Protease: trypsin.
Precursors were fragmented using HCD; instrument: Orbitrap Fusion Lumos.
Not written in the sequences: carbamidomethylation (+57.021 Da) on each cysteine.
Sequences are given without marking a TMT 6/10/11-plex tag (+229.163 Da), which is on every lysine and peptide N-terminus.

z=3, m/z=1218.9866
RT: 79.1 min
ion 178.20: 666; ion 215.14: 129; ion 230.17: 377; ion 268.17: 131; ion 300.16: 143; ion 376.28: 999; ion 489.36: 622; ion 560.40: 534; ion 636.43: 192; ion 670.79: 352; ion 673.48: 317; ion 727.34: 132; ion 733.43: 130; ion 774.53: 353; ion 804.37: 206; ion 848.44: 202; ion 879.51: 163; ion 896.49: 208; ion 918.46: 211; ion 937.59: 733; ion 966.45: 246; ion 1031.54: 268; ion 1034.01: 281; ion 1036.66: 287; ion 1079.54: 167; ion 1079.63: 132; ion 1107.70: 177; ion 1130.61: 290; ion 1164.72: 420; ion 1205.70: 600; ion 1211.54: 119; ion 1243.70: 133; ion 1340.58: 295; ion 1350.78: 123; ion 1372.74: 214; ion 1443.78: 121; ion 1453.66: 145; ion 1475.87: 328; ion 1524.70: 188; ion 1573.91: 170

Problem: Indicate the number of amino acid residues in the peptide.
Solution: 29 amino acid residues.

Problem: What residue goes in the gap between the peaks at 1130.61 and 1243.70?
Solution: They sit 113.09 apart, and that matches leucine or isoleucine (L/I) (residue mass 113.08).

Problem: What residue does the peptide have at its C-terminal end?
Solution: Lysine (K).

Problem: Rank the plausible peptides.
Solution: LESEETIVLEAHDAQGDIPVTVTVQDFLK
Match confidence: secure

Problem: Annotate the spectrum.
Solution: 376.28 y1, 489.36 y2, 636.43 y3, 879.51 y5, 1079.63 y7, 1475.87 y11, 918.46 b6, 1031.54 b7, 1130.61 b8, 1243.70 b9, 1372.74 b10, 1443.78 b11, 848.44 b13++, 1034.01 b17++, 230.17 cleaved tag

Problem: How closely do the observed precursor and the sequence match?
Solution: Taking 1218.9888 as the calculated m/z, the error equals -1.8 ppm.